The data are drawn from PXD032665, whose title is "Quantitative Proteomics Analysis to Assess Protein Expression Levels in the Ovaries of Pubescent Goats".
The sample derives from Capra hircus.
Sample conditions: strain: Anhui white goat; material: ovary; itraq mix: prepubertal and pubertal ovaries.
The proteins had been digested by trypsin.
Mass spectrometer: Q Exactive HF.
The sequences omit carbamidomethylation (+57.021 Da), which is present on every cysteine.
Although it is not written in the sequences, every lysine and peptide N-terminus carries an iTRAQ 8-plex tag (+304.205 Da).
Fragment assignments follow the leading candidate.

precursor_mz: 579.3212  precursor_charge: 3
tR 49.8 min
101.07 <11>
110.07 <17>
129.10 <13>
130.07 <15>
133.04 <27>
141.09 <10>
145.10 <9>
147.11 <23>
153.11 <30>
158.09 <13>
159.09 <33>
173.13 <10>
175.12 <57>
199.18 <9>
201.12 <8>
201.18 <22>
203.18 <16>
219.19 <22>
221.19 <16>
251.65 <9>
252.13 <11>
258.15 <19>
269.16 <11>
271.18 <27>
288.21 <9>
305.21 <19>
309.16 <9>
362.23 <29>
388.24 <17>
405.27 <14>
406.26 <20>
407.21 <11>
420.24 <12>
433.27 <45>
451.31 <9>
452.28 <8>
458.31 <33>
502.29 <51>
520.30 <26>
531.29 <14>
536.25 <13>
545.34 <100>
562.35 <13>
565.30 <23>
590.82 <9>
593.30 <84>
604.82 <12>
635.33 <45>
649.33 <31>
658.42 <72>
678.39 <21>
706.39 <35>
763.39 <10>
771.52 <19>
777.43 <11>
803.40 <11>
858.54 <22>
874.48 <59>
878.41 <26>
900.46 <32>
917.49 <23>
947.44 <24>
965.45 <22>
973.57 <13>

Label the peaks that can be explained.
175.12 y1 +R, 288.21 y2 +L, 458.31 y4 +GI, 545.34 y5 +S, 658.42 y6 +I, 771.52 y7 +L, 858.54 y8 +S, 973.57 y9 +D, 406.26 b1 +T, 520.30 b2 +N, 635.33 b3 +D, 763.39 b4 +Q, 878.41 b5 +D, 965.45 b6 +S, 158.09 y1-NH3, 271.18 y2-NH3, 502.29 b2-H2O, 947.44 b6-H2O, 258.15 int ISG, 101.07 immonium Q

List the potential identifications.
TNDQDSLISGILR [firm, 99%]